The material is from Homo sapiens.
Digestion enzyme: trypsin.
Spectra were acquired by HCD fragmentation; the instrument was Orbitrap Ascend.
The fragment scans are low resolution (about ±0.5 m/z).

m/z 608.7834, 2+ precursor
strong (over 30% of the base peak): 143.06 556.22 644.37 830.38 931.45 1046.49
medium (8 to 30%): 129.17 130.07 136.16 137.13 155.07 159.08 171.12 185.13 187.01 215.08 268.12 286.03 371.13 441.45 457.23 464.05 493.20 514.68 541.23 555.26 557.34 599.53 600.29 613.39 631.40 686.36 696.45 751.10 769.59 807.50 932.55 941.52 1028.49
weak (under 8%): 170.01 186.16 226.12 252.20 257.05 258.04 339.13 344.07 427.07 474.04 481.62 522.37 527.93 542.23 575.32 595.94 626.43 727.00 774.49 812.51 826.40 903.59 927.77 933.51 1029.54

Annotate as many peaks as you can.
y1 +R(+10) (185.13), y3 +GE (371.13), y5 +SW (644.37), y6 +W (830.38), y7 +T (931.45), y8 +D (1046.49), b2 +AV (171.12), b3 +D (286.03), y5-H2O (626.43), y6-H2O (812.51), y7-H2O^2+ (457.23), y8-H2O (1028.49), b3-H2O (268.12), b5-H2O (555.26), a2 (143.06), a3 (258.04), imm W (159.08), y7 13C (932.55)

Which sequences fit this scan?
#1 AVDTWSWGER(+10) | 99%

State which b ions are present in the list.
b2 and b3.